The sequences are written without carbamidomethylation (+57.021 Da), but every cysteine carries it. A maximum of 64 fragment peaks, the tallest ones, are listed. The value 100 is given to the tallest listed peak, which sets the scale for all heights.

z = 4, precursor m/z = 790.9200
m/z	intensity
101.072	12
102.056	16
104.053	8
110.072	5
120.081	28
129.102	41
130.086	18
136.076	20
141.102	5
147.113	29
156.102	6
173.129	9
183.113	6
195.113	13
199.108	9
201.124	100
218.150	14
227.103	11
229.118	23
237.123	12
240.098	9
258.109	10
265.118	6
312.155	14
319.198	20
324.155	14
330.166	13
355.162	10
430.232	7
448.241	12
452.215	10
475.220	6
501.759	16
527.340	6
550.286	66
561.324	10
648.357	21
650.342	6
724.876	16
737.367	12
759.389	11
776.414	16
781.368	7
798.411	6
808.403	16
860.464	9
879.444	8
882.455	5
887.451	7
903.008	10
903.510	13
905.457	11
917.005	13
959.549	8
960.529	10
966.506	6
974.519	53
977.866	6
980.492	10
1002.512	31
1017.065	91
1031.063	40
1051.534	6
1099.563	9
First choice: DITYFIQQLLRDREVGIPPEQSLETAK isolated at M+1
Reliability: fairly high, 90%
Modifications: none
Calculated mass: 3158.6612 Da
Matched intensity: 72%
Protein match: Actin-related protein 3 (ACTR3, P61158)
Measured neutral mass: 3159.651 Da (M+1 peak)
Ions assigned:
201.124	a2
550.286	y10^2+
974.519	b16^2+
129.102	y1-H2O
1031.063	b17^2+
1002.512	y9
147.113	y1
120.081	imm F
229.118	b2
648.357	y6
319.198	y3
136.076	imm Y
130.086	y1-NH3
501.759	y9^2+
776.414	y7
102.056	imm E
312.155	b3-H2O
218.150	y2
324.155	int. PPE
330.166	b3
195.113	int. PP
101.072	imm Q
237.123	int. TY-CO
448.241	y4
759.389	y7-NH3
905.457	y8
227.103	int. PE
355.162	int. PEQ
452.215	int. PPEQ
258.109	int. EQ
561.324	y5
1099.563	y10
199.108	int. PE-CO
240.098	int. EQ-H2O
887.451	y8-H2O
430.232	y4-H2O
475.220	b4-H2O
977.866	y25^3+
265.118	int. TY
Probable co-eluting peptide: DIKEKLCYVALDFEQEMATAASSSSLEK/4 at m/z 791.63, with y7 737.367, y8 808.403, y9 879.444, y10 980.492, y11 1051.534

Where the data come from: Sample source (organism): Homo sapiens. Recorded for this sample: material: peripheral blood mononuclear cells; treatment: inflammatory stimulation; extract: nuclear proteins; method: Q Exactive LC-MS/MS. Proteins were cut into peptides with trypsin. How were the ions fragmented? By HCD.